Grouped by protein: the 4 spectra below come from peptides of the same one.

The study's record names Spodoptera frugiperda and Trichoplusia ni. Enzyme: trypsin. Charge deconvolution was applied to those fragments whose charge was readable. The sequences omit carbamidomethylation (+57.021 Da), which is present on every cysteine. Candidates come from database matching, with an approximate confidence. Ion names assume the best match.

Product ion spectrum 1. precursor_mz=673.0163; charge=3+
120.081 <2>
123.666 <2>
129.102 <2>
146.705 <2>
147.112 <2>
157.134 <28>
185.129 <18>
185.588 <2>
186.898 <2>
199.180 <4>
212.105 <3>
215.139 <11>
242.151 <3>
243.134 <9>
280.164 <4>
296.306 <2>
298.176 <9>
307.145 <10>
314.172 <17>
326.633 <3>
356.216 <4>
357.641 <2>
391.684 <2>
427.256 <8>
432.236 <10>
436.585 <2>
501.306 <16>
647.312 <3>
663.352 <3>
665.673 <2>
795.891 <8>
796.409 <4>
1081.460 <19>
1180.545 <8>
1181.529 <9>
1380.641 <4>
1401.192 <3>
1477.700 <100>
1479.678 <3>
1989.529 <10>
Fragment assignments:
- 1477.700: y12
- 157.134: a2
- 1081.460: y8
- 185.129: b2
- 314.172: b3
- 215.139: internal IE-CO
- 307.145: y2
- 243.134: internal IE
- 298.176: internal LPS
- 795.891: y13^2+
- 427.256: b4
- 1180.545: y9
- 1380.641: y11
- 356.216: internal IEI
- 280.164: internal LPS-H2O
- 647.312: y10^2+
- 663.352: y5
- 147.112: y1
- 129.102: y1-H2O
Rank 1: AIEILPSLVCEEIKDCK
Conf.: very high
Also possible: none

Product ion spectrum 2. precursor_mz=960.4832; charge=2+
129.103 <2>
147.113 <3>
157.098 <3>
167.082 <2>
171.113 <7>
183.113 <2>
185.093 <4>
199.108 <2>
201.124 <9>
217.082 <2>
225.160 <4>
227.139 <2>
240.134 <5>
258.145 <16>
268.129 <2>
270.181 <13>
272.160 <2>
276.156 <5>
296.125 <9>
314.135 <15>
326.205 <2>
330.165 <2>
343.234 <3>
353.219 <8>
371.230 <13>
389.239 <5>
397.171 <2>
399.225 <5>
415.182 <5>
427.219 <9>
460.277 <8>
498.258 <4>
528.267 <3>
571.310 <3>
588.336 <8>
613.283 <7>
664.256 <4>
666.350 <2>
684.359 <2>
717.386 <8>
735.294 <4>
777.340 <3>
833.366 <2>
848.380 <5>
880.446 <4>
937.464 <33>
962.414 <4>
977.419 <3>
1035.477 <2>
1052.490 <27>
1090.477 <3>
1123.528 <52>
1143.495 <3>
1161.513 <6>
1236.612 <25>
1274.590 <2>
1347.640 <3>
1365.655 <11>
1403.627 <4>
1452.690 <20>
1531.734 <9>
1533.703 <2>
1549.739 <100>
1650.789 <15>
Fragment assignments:
- 1549.739: y14
- 1123.528: y10
- 937.464: y8
- 1052.490: y9
- 1236.612: y11
- 1452.690: y13
- 258.145: y2-H2O
- 314.135: internal PSE
- 1650.789: y15
- 270.181: b3
- 371.230: b4
- 1365.655: y12
- 1531.734: b15
- 427.219: internal PSEI
- 296.125: internal PSE-H2O
- 201.124: internal VT
- 588.336: y5
- 353.219: b4-H2O
- 717.386: y6
- 460.277: y4
- 171.113: b2
- 613.283: internal PSEIAD
- 415.182: internal TPSE
- 389.239: y3
- 276.156: y2
- 880.446: y7
- 498.258: internal PSEIA
- 185.093: internal PS
- 157.098: internal GV
- 571.310: y5-NH3
- 1347.640: y12-H2O
- 147.113: y1
- 343.234: a4
- 330.165: internal SEI
- 199.108: internal TP
- 684.359: b7
- 129.103: y1-H2O
- 666.350: b7-H2O
- 217.082: internal SE
- 167.082: internal PS-H2O
- 183.113: internal VT-H2O
Rank 1: LGVTPSEIADGYEQALEK
Conf.: very high
Also possible: none

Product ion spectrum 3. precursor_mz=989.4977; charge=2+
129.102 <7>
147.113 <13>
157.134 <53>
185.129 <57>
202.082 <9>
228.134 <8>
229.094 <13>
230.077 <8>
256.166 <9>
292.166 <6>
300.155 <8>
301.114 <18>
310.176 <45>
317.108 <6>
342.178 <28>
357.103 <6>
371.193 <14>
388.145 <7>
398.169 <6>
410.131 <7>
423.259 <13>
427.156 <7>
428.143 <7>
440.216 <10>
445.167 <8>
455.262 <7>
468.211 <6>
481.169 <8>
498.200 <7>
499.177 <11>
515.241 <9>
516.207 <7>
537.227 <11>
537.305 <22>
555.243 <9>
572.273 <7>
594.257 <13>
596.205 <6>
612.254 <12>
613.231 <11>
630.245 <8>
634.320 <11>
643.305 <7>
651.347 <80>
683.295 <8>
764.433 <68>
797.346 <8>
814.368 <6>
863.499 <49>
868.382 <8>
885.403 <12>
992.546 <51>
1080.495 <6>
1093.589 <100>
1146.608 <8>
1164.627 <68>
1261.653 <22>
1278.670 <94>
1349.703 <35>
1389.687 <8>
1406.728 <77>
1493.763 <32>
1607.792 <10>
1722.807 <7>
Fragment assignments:
- 1093.589: y9
- 1278.670: y11
- 651.347: y5
- 1406.728: y13
- 1164.627: y10
- 764.433: y6
- 185.129: b2
- 157.134: a2
- 992.546: y8
- 863.499: y7
- 310.176: y2
- 1349.703: y12
- 1493.763: y14
- 342.178: internal INN
- 537.305: y4
- 1261.653: y11-NH3
- 301.114: internal ADN
- 371.193: b4
- 423.259: y3
- 147.113: y1
- 229.094: internal NN
- 885.403: b10
- 634.320: y5-NH3
- 1607.792: y15
- 202.082: internal NS
- 256.166: b3
- 555.243: b6-NH3
- 230.077: internal DN
- 797.346: b9-NH3
- 868.382: b10-NH3
- 228.134: internal IN
- 300.155: internal LAD
- 683.295: b8-NH3
- 1146.608: y10-H2O
- 129.102: y1-H2O
- 572.273: b6
- 388.145: internal ADNS
- 455.262: internal INNI
- 292.166: y2-H2O
- 814.368: b9
- 317.108: internal DNS
- 468.211: b5-NH3
Rank 1: ALADNSGANATEVINNIYK
Conf.: very high
Also possible: none

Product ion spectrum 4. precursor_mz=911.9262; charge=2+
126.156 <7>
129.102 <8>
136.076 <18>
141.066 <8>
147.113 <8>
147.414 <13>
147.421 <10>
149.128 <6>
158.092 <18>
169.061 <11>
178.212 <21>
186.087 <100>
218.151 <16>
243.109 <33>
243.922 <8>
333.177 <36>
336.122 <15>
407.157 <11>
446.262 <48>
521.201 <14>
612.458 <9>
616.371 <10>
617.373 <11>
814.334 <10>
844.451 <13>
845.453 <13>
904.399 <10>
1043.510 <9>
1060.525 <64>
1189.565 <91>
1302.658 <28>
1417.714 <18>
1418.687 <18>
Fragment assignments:
- 186.087: b2
- 1189.565: y11
- 1060.525: y10
- 446.262: y4
- 333.177: y3
- 243.109: b3
- 1302.658: y12
- 136.076: immonium Y
- 158.092: a2
- 218.151: y2
- 336.122: internal GYD
- 521.201: b5
- 845.453: y8 isotope
- 844.451: y8
- 169.061: b2-NH3
- 407.157: internal AGYD
- 616.371: y6
- 1043.510: y10-NH3
- 147.113: y1
- 129.102: y1-H2O
Rank 1: NAGYDIESENNGIIDAK
Conf.: very high
Also possible: none

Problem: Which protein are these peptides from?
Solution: T-complex protein 1 subunit theta (LOC113498305, A0A7E5W0E1, Trichoplusia ni).

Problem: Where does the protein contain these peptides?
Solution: LGVTPSEIADGYEQALEK (121-138), AIEILPSLVCEEIKDCK (139-155), ALADNSGANATEVINNIYK (451-469), NAGYDIESENNGIIDAK (477-493).

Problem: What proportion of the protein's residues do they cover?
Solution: 71 of 545 residues covered (13%).